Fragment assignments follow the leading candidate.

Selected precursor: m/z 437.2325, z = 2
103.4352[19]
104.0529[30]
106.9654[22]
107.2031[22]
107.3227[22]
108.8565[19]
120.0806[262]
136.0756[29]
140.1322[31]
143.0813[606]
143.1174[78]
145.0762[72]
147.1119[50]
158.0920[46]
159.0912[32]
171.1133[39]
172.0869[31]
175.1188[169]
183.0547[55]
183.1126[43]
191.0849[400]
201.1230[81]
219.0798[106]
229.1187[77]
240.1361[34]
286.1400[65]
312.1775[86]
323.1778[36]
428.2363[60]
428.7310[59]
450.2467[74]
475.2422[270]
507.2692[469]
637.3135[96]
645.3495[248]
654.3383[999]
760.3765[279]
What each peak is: 175.1188 is y1 +R, 312.1775 is y2 +H, 475.2422 is y3 +Y, 645.3495 is y5 +GI, 323.1778 is y5 2+, 760.3765 is y6 +D, 229.1187 is b2 +LD, 286.1400 is b3 +G, 158.0920 is y1-NH3, 201.1230 is a2, 136.0756 is immonium Y
Proposed peptide: LDGIYHR
Probability: 99%
Mods: none
Calculated monoisotopic mass: 872.4505 Da
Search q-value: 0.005
Peptide ends: one end was not made by the enzyme
Order not shown by the fragments: none

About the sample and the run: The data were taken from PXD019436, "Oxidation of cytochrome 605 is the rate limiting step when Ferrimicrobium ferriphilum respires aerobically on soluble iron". Material from Ferrimicrobium acidiphilum DSM 19497 was analysed. Sample details: strain: DSM 19497; material: cells. Protein cleavage by trypsin. The measurements used Orbitrap Fusion as the mass spectrometer and HCD for fragmentation.